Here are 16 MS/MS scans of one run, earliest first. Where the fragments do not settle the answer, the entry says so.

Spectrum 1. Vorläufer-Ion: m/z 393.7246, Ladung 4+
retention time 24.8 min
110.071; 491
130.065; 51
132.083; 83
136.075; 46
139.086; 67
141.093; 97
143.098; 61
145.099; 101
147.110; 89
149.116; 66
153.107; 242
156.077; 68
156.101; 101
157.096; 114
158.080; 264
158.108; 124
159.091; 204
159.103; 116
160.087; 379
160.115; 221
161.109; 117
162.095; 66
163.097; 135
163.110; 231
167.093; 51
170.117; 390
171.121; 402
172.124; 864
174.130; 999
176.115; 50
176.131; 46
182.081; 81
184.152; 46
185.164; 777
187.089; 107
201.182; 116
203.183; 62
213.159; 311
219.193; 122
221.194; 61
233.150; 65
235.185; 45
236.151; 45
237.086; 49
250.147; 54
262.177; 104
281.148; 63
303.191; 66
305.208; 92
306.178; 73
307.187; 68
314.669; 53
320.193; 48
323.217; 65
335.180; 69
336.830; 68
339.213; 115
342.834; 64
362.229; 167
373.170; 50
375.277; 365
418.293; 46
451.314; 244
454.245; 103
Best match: unidentified

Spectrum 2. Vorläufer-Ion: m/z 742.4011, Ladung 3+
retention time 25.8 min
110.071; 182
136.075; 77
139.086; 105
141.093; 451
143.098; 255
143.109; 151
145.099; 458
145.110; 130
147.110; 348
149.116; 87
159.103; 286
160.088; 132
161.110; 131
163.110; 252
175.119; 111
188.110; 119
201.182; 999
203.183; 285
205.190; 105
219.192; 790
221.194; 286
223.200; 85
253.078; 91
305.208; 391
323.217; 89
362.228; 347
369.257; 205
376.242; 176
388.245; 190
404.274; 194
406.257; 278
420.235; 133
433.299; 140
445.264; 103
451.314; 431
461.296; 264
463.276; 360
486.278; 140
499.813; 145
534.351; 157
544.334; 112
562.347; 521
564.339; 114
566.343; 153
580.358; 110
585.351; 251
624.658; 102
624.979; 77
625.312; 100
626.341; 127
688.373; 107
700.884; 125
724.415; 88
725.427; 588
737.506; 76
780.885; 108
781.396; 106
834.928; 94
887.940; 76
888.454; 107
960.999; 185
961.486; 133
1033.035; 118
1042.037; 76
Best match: (+304.21)-K(+304.21)FNESGEC(+57.02)VDK(+304.21)
P(correct): 75%
Peak labels: y1 = 451.31, intact tag = 305.21, b1^2 = 369.26, y2 = 566.34, b3^2 = 499.81, b7^2 = 700.88, b4^2 = 564.34, b8^2 = 780.89, b1 = 737.51, b10^2 = 887.94

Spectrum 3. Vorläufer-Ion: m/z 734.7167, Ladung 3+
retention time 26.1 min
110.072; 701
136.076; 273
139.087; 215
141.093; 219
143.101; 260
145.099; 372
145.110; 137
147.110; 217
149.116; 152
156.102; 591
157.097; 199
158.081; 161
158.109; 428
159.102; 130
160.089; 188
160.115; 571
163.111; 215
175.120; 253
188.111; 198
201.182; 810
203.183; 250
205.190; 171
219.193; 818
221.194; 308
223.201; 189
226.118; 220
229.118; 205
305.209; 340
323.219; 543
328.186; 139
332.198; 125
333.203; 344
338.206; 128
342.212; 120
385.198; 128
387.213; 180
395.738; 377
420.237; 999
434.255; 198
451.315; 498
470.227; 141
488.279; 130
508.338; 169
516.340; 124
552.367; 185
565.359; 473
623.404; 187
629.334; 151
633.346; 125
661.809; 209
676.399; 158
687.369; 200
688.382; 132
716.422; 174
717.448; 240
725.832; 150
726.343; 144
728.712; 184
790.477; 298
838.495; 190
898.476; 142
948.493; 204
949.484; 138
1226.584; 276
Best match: (+304.21)-EQGLTDYDHSQATK(+304.21) at M+1
P(correct): 90%
Peak labels: immonium H = 110.07, y1 = 451.32, b8 = 1226.58, immonium Y = 136.08, b6 = 948.49, b1 = 434.26, y5 = 838.50, y3 = 623.40, y2 = 552.37, prec-17^3 = 728.71, y6^2 = 488.28

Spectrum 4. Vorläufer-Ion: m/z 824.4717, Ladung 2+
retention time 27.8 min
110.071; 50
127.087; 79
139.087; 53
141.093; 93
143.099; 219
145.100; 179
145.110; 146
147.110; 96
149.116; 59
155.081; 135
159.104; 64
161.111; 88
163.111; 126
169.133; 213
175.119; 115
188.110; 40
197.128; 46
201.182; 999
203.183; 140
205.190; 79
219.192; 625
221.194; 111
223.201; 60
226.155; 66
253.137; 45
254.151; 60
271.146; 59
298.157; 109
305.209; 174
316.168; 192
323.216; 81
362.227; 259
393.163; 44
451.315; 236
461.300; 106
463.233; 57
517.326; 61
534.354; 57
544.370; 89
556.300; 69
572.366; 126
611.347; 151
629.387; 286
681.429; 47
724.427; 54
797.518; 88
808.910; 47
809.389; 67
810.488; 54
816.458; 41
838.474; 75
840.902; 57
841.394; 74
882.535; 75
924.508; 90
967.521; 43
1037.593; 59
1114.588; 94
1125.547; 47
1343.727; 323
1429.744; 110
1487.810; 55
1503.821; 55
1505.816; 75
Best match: TK(+304.21)FENLC(+57.02)K(+304.21)
P(correct): 90%
Peak labels: y1 = 451.32, y2 = 611.35, y6 = 1114.59, b5 = 924.51, y4 = 838.47, b2-17 = 517.33, b6 = 1037.59, b2 = 534.35, y3 = 724.43, b3 = 681.43, y5 = 967.52

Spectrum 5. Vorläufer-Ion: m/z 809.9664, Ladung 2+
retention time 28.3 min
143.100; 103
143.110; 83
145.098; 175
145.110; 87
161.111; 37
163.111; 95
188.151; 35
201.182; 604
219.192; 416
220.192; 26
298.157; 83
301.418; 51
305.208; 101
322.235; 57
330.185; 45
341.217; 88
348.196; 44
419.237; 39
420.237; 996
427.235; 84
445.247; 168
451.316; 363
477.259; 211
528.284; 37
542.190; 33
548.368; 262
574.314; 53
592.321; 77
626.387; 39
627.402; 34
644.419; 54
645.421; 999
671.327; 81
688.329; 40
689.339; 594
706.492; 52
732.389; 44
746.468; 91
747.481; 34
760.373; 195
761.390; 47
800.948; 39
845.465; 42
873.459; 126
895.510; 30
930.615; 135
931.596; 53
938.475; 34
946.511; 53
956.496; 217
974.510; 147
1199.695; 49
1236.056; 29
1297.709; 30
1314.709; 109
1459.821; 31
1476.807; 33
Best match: (+304.21)-DGPN(+0.98)ALTPPK(+304.21)
P(correct): 99%
Peak labels: y3 = 645.42, b1 = 420.24, b4 = 689.34, y1 = 451.32, y2 = 548.37, b7-18 = 956.50, b2 = 477.26, b5 = 760.37, b7 = 974.51, b6 = 873.46, y4 = 746.47, b4-18 = 671.33, a7 = 946.51, b3 = 574.31, y9 = 1199.70, a6 = 845.47

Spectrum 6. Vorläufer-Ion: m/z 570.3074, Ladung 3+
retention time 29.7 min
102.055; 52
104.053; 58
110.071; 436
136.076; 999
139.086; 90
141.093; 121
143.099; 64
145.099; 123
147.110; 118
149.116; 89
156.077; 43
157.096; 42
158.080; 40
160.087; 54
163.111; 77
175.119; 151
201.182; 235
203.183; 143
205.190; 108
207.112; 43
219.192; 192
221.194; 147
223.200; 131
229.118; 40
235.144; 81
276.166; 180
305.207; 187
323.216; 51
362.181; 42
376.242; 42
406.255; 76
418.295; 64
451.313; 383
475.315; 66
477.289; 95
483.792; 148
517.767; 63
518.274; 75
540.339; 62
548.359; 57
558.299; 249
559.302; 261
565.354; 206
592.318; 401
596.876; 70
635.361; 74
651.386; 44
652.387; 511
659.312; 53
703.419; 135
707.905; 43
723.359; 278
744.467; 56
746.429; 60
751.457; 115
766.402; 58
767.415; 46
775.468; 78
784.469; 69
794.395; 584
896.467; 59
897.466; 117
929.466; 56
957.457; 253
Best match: (+304.21)-TAN(+0.98)MAYVSNK(+304.21) at M+1
P(correct): 90%
Peak labels: immonium Y = 136.08, b5 = 794.40, y3 = 652.39, b3 = 592.32, y1 = 451.31, b4 = 723.36, b6 = 957.46, y2 = 565.35, intact tag = 305.21, y4 = 751.46, b2 = 477.29, b1 = 406.26, y3-17 = 635.36, a5 = 766.40, immonium M = 104.05, a6 = 929.47

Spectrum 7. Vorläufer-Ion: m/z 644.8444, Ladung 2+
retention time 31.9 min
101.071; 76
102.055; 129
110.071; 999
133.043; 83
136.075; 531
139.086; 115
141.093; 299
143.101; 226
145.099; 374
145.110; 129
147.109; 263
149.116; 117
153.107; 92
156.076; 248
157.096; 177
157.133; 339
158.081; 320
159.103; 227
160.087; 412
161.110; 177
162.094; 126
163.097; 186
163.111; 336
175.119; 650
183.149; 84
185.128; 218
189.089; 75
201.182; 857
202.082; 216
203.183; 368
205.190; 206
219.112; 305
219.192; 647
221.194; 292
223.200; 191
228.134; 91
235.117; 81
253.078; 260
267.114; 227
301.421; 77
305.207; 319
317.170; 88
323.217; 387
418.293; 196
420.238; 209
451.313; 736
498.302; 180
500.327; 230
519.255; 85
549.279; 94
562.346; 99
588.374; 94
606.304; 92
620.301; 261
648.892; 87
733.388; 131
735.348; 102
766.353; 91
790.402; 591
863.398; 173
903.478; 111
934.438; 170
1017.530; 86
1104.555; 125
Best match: ALSNLGLTSQER
P(correct): 99%
Peak labels: y1 = 175.12, y7 = 790.40, a2 = 157.13, y5 = 620.30, b2 = 185.13, y6 = 733.39, immonium E = 102.06, y10 = 1104.56, y8 = 903.48, y9 = 1017.53, y4 = 519.26, immonium Q = 101.07

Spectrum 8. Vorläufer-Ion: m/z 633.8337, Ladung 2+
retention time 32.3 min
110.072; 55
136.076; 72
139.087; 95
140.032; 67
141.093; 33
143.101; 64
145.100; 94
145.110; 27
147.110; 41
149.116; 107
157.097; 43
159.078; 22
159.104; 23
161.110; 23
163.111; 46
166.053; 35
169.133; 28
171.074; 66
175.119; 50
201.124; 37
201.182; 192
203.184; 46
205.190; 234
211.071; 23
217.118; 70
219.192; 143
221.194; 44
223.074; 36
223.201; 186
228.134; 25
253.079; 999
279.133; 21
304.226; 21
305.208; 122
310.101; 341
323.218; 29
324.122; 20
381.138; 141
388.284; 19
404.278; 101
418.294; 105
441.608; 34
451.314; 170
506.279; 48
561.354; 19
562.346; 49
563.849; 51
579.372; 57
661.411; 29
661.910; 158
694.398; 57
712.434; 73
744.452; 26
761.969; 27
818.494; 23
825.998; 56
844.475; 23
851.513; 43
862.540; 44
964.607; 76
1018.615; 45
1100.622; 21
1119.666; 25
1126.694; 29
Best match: (+304.21)-SNPLQVTGM(+15.99)
P(correct): 40%
Peak labels: b2 = 506.28, y2 = 223.07, y1 = 166.05, b5 = 844.48, y2-64 = 159.08, y3 = 324.12

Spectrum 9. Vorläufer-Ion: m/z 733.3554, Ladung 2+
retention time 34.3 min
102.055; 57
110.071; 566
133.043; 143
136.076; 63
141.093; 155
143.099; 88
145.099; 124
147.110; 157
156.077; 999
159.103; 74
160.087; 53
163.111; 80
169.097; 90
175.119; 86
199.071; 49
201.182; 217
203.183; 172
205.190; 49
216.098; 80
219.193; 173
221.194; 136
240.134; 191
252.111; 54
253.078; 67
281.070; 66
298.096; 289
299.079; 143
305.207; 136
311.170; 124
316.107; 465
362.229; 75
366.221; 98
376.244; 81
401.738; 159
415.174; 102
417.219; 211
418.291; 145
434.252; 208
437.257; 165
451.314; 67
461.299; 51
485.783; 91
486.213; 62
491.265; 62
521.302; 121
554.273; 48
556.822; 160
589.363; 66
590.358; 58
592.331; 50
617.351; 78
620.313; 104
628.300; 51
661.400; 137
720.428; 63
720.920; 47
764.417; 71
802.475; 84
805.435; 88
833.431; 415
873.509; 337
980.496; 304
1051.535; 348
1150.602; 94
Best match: (+304.21)-EGENVFAVC(+57.02)H
P(correct): 99%
Peak labels: y1 = 156.08, immonium H = 110.07, y2 = 316.11, b5 = 833.43, b7 = 1051.54, b6 = 980.50, y2-18 = 298.10, b1 = 434.25, immonium C(cam) = 133.04, b3 = 620.31, y3 = 415.17, b8 = 1150.60, a5 = 805.44, y4 = 486.21, immonium E = 102.06

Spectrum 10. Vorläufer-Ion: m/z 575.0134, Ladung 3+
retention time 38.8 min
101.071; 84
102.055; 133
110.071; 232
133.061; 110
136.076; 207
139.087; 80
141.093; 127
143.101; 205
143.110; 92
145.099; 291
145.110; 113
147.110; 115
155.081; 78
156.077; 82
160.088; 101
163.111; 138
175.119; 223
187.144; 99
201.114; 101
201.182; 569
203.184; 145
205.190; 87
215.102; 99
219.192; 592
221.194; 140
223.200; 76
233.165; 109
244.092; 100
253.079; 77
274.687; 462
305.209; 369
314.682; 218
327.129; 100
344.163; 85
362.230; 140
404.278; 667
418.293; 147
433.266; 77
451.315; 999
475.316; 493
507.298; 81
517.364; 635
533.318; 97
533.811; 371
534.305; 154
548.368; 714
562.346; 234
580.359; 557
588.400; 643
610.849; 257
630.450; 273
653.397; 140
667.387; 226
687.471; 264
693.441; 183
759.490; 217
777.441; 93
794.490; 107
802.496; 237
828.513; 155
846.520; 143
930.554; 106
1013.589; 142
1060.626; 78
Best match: (+304.21)-VLIESVDNPK(+304.21) at M+1
P(correct): 99%
Peak labels: y1 = 451.32, y2 = 548.37, b1 = 404.28, b2 = 517.36, y2^2 = 274.69, b3 = 630.45, b4 = 759.49, b5-18 = 828.51, b5 = 846.52, immonium E = 102.06, DNP internal = 327.13, y4 = 777.44, b7 = 1060.63

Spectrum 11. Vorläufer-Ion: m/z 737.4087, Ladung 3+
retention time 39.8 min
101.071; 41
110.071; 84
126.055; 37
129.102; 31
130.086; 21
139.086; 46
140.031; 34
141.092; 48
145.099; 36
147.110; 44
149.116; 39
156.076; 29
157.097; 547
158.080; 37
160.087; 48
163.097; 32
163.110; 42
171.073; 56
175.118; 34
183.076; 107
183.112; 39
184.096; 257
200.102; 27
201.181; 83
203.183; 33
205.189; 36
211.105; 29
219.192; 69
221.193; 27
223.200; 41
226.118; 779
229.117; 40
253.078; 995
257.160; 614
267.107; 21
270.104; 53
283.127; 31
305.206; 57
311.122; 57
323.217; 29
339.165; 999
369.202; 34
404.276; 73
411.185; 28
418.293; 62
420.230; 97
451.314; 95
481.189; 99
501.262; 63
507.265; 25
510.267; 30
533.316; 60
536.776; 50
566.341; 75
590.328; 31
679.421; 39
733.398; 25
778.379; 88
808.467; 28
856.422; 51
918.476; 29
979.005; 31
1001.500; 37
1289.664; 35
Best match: (+304.21)-LDEAGGATAAQIEIN(+0.98)K(+304.21)
P(correct): 90%
Peak labels: y1 = 451.31, y2 = 566.34, b1 = 418.29, b2 = 533.32, immonium Q = 101.07, y3 = 679.42, b11 = 1289.66, b7 = 918.48, y4 = 808.47, b4 = 733.40

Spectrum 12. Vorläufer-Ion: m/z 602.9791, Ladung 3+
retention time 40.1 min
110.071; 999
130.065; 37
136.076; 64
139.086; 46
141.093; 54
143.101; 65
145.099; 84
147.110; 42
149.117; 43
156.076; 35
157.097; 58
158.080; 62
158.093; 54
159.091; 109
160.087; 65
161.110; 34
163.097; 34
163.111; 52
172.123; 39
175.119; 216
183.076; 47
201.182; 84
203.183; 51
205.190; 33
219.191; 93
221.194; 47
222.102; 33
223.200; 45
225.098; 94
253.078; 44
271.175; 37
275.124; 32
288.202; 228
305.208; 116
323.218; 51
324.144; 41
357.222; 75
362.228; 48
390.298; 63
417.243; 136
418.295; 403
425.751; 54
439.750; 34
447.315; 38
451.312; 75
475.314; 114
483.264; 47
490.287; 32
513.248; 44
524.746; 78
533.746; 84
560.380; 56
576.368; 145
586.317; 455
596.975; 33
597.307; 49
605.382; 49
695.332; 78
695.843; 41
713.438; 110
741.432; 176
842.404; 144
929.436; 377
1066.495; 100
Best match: (+304.21)-IWHHSFYN(+0.98)ELR
P(correct): 99%
Peak labels: immonium H = 110.07, b1 = 418.30, y7 = 929.44, y2 = 288.20, y1 = 175.12, b3 = 741.43, y6 = 842.40, y3 = 417.24, a3 = 713.44, immonium W = 159.09, y8 = 1066.50, HS internal = 225.10, y8^2 = 533.75, y5 = 695.33, y8-18^2 = 524.75, immonium Y = 136.08, a1 = 390.30, y1-17 = 158.09, prec-17^3 = 597.31, b5^2 = 483.26, b8^2 = 695.84, WH internal = 324.14, y2-17 = 271.18, b4^2 = 439.75, prec-18^3 = 596.98, HH internal = 275.12

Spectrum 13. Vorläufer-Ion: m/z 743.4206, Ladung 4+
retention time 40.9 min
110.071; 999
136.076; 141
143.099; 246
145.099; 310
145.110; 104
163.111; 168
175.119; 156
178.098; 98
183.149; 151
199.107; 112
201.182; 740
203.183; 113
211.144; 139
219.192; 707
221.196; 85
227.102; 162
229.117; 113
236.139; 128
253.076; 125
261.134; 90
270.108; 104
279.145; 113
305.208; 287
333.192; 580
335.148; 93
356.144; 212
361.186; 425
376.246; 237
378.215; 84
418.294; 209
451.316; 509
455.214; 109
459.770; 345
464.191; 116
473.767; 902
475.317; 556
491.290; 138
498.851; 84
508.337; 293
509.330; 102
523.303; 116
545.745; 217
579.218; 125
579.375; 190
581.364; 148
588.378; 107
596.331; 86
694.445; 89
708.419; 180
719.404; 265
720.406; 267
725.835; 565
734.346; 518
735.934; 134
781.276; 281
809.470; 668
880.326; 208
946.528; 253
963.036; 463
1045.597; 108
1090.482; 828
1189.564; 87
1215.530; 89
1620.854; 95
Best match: (+304.21)-LYIDHVPEEVTEEDLK(+304.21)K(+304.21) at M+1
P(correct): 99%
Peak labels: immonium H = 110.07, b5^2 = 473.77, b4 = 809.47, y1 = 451.32, y11^2 = 963.04, b5 = 946.53, PEE internal = 356.14, b1 = 418.29, b2 = 581.36, immonium Y = 136.08, y7^2 = 735.93, b6^2 = 523.30, VPEE internal = 455.21, b6 = 1045.60, b3 = 694.45, y3^2 = 498.85

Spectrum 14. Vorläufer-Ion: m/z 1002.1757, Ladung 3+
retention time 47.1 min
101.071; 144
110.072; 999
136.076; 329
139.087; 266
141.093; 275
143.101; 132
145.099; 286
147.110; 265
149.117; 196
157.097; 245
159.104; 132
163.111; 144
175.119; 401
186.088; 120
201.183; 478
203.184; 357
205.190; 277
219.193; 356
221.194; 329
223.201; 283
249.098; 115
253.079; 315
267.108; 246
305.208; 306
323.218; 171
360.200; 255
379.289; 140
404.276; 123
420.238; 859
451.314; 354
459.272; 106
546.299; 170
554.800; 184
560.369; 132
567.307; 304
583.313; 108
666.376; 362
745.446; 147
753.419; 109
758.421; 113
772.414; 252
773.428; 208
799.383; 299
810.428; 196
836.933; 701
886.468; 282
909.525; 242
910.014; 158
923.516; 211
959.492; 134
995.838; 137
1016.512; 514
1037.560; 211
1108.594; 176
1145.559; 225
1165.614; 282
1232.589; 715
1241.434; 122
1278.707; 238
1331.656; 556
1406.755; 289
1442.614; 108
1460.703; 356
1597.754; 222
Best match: (+304.21)-DFVSGLNAGLQHEVSEGGENLSVGQR at M+1
P(correct): 99%
Peak labels: immonium H = 110.07, b1 = 420.24, y12 = 1232.59, b13^2 = 836.93, y13 = 1331.66, y10 = 1016.51, y1 = 175.12, b3 = 666.38, y14 = 1460.70, b2 = 567.31, y15^2 = 799.38, b11 = 1406.76, b14^2 = 886.47, b9 = 1165.61, y3 = 360.20, b12^2 = 772.41, HE internal = 267.11, VG internal = 157.10, b10 = 1278.71, y11 = 1145.56, y15 = 1597.75, b7 = 1037.56, b6 = 923.52, y7 = 773.43, b5 = 810.43, b8 = 1108.59, y5 = 546.30, immonium Q = 101.07, prec-18^3 = 995.84, y9 = 959.49, NA internal = 186.09, HE-18 internal = 249.10, b4 = 753.42, y4 = 459.27

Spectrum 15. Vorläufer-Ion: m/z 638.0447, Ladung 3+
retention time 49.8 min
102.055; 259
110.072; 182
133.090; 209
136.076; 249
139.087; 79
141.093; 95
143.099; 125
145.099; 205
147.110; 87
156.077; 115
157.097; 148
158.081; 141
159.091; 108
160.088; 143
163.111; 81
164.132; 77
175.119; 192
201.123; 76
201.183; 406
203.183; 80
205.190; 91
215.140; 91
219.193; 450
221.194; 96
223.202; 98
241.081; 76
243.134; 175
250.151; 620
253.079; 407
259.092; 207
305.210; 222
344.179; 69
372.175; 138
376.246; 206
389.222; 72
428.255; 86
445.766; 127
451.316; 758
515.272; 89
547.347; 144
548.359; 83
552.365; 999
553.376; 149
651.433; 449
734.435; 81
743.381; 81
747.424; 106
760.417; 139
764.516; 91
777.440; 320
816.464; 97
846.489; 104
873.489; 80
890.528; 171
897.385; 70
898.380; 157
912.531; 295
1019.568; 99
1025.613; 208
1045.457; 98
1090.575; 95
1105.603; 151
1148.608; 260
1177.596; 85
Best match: unknown

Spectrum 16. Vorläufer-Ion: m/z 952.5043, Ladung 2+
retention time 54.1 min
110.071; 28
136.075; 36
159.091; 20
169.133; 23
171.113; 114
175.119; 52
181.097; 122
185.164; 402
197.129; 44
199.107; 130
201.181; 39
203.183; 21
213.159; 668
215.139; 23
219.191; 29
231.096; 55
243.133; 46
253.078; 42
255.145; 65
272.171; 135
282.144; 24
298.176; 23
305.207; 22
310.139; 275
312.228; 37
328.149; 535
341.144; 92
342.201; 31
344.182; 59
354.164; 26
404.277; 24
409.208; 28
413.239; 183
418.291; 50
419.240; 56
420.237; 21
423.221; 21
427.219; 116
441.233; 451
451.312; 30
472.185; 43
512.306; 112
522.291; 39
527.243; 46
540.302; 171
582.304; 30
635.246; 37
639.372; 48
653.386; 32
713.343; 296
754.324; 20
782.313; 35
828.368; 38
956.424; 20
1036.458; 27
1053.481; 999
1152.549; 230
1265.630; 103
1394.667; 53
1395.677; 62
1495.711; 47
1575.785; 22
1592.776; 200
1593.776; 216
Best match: VLVPTEIVPQDMYFPR
P(correct): 99%
Peak labels: y8 = 1053.48, b2 = 213.16, PTE internal = 328.15, PTEI internal = 441.23, a2 = 185.16, y5 = 713.34, PTE-18 internal = 310.14, y9 = 1152.55, y13+i = 1593.78, y13 = 1592.78, PTEIV internal = 540.30, y2 = 272.17, PT internal = 199.11, PT-18 internal = 181.10, VPTE internal = 427.22, PT-28 internal = 171.11, y10 = 1265.63, PQD internal = 341.14, y2-17 = 255.15, y11+i = 1395.68, TEI internal = 344.18, y3 = 419.24, TE internal = 231.10, y11 = 1394.67, y1 = 175.12, b6 = 639.37, y12 = 1495.71, EI internal = 243.13, y8^2 = 527.24, VP internal = 197.13, PQDM internal = 472.19, y6 = 828.37, PQDMY internal = 635.25, b3 = 312.23, immonium Y = 136.08, PQDMYF internal = 782.31, EIV internal = 342.20, y4 = 582.30, y8-17 = 1036.46, EI-28 internal = 215.14, VPT internal = 298.18, VP-28 internal = 169.13, y7 = 956.42

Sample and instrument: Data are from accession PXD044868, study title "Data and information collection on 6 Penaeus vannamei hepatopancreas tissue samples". Sample species: Penaeus vannamei. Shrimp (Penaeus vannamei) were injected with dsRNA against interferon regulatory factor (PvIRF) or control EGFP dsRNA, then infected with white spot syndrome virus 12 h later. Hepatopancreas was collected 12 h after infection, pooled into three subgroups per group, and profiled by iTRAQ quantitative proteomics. Proteolysis: trypsin. The mass spectrometer used for acquisition was Q Exactive HF.